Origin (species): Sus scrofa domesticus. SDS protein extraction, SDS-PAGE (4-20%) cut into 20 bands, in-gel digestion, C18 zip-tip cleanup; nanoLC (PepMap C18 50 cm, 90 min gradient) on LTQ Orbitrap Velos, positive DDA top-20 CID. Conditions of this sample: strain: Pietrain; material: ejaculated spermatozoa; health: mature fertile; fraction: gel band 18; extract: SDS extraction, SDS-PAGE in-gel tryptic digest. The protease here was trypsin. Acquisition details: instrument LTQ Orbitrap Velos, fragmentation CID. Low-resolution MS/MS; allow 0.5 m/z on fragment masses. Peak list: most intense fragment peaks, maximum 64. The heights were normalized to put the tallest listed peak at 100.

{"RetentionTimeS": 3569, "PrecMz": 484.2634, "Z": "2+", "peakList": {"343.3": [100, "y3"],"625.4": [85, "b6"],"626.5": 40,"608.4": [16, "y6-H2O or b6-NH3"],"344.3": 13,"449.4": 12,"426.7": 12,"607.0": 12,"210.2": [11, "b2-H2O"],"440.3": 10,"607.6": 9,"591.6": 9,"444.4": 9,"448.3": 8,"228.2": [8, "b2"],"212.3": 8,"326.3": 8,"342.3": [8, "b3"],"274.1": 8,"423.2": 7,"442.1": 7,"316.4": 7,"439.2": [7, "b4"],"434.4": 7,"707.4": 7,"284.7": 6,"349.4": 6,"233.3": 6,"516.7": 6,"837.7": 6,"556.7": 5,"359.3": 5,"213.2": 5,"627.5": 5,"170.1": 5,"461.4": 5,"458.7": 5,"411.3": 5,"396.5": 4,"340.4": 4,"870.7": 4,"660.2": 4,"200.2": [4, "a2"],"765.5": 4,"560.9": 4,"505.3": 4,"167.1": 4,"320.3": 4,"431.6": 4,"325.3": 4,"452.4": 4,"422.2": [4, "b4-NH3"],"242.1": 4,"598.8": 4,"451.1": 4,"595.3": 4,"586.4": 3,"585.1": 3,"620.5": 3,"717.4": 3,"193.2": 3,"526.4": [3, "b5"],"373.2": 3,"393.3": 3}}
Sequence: NLNPSVPNL (very high, 99%)
Mods: none
Precursor mass error: -1.2 ppm
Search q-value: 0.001
Specificity: one end was not made by the enzyme